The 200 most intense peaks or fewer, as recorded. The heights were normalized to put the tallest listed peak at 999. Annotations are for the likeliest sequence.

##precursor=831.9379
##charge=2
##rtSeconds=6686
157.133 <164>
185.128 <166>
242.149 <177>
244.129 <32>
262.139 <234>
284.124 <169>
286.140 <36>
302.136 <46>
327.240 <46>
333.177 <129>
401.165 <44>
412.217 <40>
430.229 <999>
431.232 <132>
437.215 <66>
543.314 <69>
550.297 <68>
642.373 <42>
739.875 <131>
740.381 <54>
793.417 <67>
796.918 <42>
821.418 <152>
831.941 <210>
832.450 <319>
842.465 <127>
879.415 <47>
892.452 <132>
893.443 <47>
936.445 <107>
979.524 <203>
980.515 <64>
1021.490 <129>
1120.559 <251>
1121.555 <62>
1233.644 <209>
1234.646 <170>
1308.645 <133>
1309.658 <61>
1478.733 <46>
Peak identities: 262.14 is y2+ +DK | 333.18 is y3+ +A | 430.23 is y4+ +P | 543.31 is y5+ +L | 642.37 is y6+ +V | 842.47 is y8+ +AE | 979.52 is y9+ +H | 1308.65 is y12+ +DDV | 1478.73 is y14+ +GI | 739.88 is y14++ | 185.13 is b2+ +AL | 242.15 is b3+ +G | 821.42 is b8+ | 892.45 is b9+ +A | 1021.49 is b10+ +E | 1120.56 is b11+ +V | 1233.64 is b12+ +L | 244.13 is y2-H2O+ | 412.22 is y4-H2O+ | 157.13 is a2+ | 793.42 is a8+ | 831.94 is precursor++ | 284.12 is internal PAD | 286.14 is internal GID | 401.17 is internal GIDD | 437.22 is internal VHAE | 431.23 is y4+ iso1 | 740.38 is y14++ iso1 | 832.45 is precursor++ iso1 | 1121.56 is b11+ iso1 | 1234.65 is b12+ iso1 | 1309.66 is y12+ iso1
Peptide call: ALGIDDVHAEVLPADK (99%)
Modifications: none; Calculated monoisotopic mass: 1661.8625 Da; Share of listed intensity explained: 91%; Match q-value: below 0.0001; Source protein: P-type Cu(2+) transporter (PA3920, Q9HX93); Protein positions: 653-668; Taxon: Pseudomonas aeruginosa; Measured neutral mass: 1661.861 Da; Residues the ladder does not order: A1-L2, D5-V7, D15-K16

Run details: Species: Pseudomonas aeruginosa PAO1. Proteomic study of how zinc availability affects Pseudomonas aeruginosa, comparing cultures grown in M9 minimal medium with or without 14.2 µM added Zn2+. Strain MPAO1 and a cntM knockout unable to make the zinc-complexing metabolite pseudopaline were used, with biological triplicates analysed by both DDA and DIA. Conditions of this sample: material: cells; medium: M9 minimal medium; time: 16 h (mid-log phase). Proteolysis was carried out with trypsin. Measurements were performed with Q Exactive as the instrument.